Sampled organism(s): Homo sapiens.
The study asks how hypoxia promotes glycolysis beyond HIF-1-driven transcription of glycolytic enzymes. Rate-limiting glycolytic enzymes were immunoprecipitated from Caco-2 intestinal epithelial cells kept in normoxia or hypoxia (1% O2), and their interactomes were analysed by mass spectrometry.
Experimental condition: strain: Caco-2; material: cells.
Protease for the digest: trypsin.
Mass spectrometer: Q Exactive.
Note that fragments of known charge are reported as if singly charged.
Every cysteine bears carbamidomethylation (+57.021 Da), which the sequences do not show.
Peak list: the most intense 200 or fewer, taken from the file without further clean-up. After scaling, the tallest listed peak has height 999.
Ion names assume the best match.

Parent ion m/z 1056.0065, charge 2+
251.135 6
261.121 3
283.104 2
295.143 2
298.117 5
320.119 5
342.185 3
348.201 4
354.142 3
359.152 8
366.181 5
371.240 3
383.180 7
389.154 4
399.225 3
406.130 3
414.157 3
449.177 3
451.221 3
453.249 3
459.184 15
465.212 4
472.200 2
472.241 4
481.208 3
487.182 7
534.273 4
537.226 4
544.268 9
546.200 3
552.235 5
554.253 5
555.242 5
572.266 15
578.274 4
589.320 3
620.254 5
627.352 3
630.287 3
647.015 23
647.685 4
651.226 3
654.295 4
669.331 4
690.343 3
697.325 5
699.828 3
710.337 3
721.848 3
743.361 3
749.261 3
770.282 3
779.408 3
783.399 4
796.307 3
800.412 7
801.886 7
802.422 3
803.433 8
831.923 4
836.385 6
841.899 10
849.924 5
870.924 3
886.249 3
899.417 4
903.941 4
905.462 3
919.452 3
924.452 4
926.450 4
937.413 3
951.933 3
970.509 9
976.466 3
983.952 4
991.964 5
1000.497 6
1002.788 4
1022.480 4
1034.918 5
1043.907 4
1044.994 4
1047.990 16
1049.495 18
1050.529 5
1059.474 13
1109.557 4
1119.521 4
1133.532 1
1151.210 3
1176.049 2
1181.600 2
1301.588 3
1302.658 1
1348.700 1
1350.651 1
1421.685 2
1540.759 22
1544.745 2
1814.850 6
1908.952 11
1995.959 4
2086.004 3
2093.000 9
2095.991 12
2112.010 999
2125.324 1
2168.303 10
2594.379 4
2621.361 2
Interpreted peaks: 690.343 y6, 803.433 y7, 721.848 y12(2+), 926.450 y16(2+), 1908.952 y17, 459.184 b5, 572.266 b6, 669.331 b7, 1421.685 b13, 544.268 y5-H2O, 554.253 b6-H2O, 555.242 b6-NH3
Peptide call: SDGQALPEMEIHLQTNAEK
P(correct): 60%
Measured neutral mass: 2109.998 Da